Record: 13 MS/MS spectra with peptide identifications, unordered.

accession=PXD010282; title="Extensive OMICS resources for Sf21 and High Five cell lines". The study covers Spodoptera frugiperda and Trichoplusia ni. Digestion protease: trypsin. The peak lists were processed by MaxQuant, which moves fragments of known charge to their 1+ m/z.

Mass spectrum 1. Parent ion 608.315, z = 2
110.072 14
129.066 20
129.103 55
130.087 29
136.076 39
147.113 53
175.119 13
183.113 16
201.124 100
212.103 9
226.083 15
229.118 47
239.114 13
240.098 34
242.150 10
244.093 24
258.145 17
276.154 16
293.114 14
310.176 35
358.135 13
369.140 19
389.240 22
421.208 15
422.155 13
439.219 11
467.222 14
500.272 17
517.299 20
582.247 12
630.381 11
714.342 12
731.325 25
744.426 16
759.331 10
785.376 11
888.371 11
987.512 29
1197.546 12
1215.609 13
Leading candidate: VENENIQLEK (prob. 99%)
Peak annotations:
mz,ion
147.113,y1
276.154,y2
389.240,y3
517.299,y4
630.381,y5
744.426,y6
987.512,y8
229.118,b2
129.103,y1-H2O
130.087,y1-NH3
258.145,y2-H2O
500.272,y4-NH3
201.124,a2
226.083,int. EN-H2O
242.150,int. IQ
244.093,int. EN
358.135,int. NEN

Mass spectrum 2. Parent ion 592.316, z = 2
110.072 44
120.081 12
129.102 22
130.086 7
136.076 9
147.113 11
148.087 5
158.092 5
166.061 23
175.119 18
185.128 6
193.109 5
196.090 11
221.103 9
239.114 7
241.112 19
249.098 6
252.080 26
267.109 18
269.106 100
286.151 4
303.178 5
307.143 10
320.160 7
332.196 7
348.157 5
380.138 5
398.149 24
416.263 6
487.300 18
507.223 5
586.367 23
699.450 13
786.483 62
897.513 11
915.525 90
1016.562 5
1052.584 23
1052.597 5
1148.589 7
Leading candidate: MHESLVALAGR (prob. 99%)
Peak annotations:
mz,ion
175.119,y1
303.178,y3
416.263,y4
487.300,y5
586.367,y6
699.450,y7
786.483,y8
915.525,y9
1052.584,y10
269.106,b2
398.149,b3
158.092,y1-NH3
286.151,y3-NH3
897.513,y9-H2O
380.138,b3-H2O
241.112,a2
185.128,int. AL
239.114,int. HE-CO
249.098,int. HE-H2O
267.109,int. HE
110.072,immonium H

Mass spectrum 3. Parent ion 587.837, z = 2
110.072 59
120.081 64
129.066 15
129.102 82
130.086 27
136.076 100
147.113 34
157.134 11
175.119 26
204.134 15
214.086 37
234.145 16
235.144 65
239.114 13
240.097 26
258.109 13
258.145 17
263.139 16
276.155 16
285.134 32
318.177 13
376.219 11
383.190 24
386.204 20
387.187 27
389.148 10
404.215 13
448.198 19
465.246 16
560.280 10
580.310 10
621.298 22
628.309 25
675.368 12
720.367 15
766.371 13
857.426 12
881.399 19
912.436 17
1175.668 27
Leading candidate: KSELDLLAASK (prob. 90%)
Peak annotations:
mz,ion
147.113,y1
234.145,y2
376.219,y4
129.102,y1-H2O
130.086,y1-NH3

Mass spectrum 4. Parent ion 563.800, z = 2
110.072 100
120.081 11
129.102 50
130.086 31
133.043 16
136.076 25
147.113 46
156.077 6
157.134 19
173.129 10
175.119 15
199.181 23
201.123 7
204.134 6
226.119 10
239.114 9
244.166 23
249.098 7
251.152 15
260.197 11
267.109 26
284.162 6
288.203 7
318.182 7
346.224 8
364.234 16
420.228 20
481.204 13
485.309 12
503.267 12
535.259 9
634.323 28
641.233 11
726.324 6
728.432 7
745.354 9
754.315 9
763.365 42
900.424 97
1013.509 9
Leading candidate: LLHEVDC(cam)LK (prob. 99%)
Peak annotations:
mz,ion
147.113,y1
260.197,y2
420.228,y3
535.259,y4
634.323,y5
763.365,y6
900.424,y7
1013.509,y8
364.234,b3
129.102,y1-H2O
130.086,y1-NH3
745.354,y6-H2O
346.224,b3-H2O
199.181,a2
239.114,int. HE-CO
249.098,int. HE-H2O
251.152,int. LH
267.109,int. HE
481.204,int. HEVD
110.072,immonium H
133.043,immonium C(cam)

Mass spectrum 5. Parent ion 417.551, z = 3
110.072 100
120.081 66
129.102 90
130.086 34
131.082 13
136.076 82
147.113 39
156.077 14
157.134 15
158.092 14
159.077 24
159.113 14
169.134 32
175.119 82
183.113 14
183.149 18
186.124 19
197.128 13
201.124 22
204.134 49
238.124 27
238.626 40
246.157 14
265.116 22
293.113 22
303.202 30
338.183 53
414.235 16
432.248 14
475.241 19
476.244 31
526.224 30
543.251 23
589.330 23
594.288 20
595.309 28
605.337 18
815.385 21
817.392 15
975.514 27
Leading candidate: KGDQNIYEVGK (prob. 99%)
Peak annotations:
mz,ion
147.113,y1
204.134,y2
303.202,y3
432.248,y4
595.309,y5
186.124,b2
543.251,b5
129.102,y1-H2O
130.086,y1-NH3
414.235,y4-H2O
526.224,b5-NH3
136.076,immonium Y

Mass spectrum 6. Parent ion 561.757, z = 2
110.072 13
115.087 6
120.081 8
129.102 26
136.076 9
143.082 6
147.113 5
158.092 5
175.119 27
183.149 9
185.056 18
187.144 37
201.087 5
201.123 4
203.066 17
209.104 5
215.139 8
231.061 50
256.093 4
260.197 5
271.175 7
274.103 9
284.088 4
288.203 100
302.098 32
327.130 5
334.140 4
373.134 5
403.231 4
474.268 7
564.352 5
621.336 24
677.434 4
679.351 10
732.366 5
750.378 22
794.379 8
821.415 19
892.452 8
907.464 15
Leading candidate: DDAAEFADIR (prob. 99%)
Peak annotations:
mz,ion
175.119,y1
288.203,y2
403.231,y3
474.268,y4
621.336,y5
750.378,y6
821.415,y7
892.452,y8
231.061,b2
302.098,b3
373.134,b4
158.092,y1-NH3
271.175,y2-NH3
732.366,y6-H2O
284.088,b3-H2O
203.066,a2
274.103,a3
115.087,int. AA-CO
143.082,int. AA
201.087,int. AE
334.140,int. FAD
120.081,immonium F

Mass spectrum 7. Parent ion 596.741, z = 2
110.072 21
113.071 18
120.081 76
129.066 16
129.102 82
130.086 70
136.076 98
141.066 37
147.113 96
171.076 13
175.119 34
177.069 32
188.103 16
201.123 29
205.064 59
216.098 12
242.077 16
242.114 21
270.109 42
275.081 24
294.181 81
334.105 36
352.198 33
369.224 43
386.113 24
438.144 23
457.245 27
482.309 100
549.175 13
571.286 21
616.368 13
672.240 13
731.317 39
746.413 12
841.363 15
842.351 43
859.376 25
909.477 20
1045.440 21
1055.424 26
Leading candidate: M(ox)GEQC(cam)NYFK (prob. 99%)
Peak annotations:
mz,ion
147.113,y1
294.181,y2
457.245,y3
571.286,y4
731.317,y5
859.376,y6
1045.440,y8
205.064,b2
334.105,b3
129.102,y1-H2O
130.086,y1-NH3
842.351,y6-NH3
141.066,b2-CH4SO
270.109,b3-CH4SO
672.240,b6-CH4SO
177.069,a2
275.081,int. C(cam)N
438.144,int. C(cam)NY
120.081,immonium F
136.076,immonium Y

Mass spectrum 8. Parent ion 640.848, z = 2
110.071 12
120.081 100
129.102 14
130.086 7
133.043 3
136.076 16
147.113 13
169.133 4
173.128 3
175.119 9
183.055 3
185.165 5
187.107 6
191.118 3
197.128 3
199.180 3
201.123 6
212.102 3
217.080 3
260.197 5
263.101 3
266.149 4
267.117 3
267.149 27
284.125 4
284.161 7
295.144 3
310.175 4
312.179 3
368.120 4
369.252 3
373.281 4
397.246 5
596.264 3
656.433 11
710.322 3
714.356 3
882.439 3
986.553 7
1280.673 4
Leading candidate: FFDTNPSVILK (prob. 99%)
Peak annotations:
mz,ion
147.113,y1
260.197,y2
373.281,y3
656.433,y6
986.553,y9
295.144,b2
129.102,y1-H2O
130.086,y1-NH3
267.149,a2
187.107,int. SV
212.102,int. NP
217.080,int. DT
263.101,int. FD
266.149,int. PSV-H2O
284.161,int. PSV
397.246,int. PSVI
120.081,immonium F

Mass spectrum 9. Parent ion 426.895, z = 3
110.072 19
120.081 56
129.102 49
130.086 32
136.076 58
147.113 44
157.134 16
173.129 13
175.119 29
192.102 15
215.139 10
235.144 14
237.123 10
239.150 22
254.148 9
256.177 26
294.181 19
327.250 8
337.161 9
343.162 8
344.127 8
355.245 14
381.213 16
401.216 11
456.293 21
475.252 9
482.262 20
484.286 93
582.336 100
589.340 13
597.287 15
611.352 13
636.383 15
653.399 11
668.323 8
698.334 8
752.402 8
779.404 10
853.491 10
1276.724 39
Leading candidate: VRVEPTDTSFK (prob. 99%)
Peak annotations:
mz,ion
147.113,y1
294.181,y2
381.213,y3
482.262,y4
597.287,y5
698.334,y6
256.177,b2
355.245,b3
484.286,b4
129.102,y1-H2O
130.086,y1-NH3
239.150,b2-NH3
120.081,b2-NH3^2+
779.404,b7-H2O
327.250,a3
456.293,a4

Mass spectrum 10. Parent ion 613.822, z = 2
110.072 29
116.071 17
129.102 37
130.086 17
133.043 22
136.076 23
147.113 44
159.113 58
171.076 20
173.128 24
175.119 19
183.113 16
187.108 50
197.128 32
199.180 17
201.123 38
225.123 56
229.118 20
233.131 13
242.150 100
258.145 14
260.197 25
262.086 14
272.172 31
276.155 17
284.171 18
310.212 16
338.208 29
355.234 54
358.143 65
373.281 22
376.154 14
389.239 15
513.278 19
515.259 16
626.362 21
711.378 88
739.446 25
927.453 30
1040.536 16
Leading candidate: SVLSEPVGGEPR (prob. 99%)
Peak annotations:
mz,ion
175.119,y1
272.172,y2
515.259,y5
711.378,y7
927.453,y9
1040.536,y10
187.108,b2
159.113,a2

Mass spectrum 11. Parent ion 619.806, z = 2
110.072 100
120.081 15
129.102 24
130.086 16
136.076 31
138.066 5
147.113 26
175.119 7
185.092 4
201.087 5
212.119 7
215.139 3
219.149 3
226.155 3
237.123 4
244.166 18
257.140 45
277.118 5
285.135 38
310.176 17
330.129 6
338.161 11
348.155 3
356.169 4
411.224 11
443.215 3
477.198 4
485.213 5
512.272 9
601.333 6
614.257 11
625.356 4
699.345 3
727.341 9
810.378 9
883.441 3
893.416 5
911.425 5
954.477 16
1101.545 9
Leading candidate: HFAEELTTYK (prob. 99%)
Peak annotations:
mz,ion
147.113,y1
310.176,y2
411.224,y3
512.272,y4
625.356,y5
883.441,y7
954.477,y8
1101.545,y9
285.135,b2
356.169,b3
485.213,b4
614.257,b5
727.341,b6
129.102,y1-H2O
130.086,y1-NH3
338.161,b3-H2O
810.378,b7-H2O
911.425,b8-H2O
257.140,a2
699.345,a6
201.087,int. AE
215.139,int. LT
330.129,int. AEE
348.155,int. FAE
443.215,int. AEEL
477.198,int. FAEE
110.072,immonium H
120.081,immonium F
136.076,immonium Y

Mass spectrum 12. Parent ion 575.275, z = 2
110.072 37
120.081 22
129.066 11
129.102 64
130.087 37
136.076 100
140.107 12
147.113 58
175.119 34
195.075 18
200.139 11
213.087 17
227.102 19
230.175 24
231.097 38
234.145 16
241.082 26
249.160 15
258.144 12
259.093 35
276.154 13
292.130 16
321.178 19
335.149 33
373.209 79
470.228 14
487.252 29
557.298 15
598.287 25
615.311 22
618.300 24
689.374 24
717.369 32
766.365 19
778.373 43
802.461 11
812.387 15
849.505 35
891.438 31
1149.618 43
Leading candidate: EELYQNPEK (prob. 99%)
Peak annotations:
mz,ion
147.113,y1
276.154,y2
373.209,y3
487.252,y4
615.311,y5
778.373,y6
259.093,b2
129.102,y1-H2O
130.087,y1-NH3
258.144,y2-H2O
470.228,y4-NH3
598.287,y5-NH3
241.082,b2-H2O
231.097,a2
227.102,int. PE
292.130,int. YQ
136.076,immonium Y

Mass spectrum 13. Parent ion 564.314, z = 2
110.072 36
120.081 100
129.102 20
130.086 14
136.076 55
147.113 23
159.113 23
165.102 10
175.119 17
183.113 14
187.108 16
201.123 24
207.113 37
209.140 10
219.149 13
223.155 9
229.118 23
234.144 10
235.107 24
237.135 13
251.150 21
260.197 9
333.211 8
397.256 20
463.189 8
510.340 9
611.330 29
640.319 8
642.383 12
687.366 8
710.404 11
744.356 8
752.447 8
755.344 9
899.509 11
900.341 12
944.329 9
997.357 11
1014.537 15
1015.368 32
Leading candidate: IDFNQLHIK (prob. 99%)
Peak annotations:
mz,ion
147.113,y1
260.197,y2
397.256,y3
510.340,y4
752.447,y6
899.509,y7
1014.537,y8
229.118,b2
129.102,y1-H2O
130.086,y1-NH3
201.123,a2
110.072,immonium H
120.081,immonium F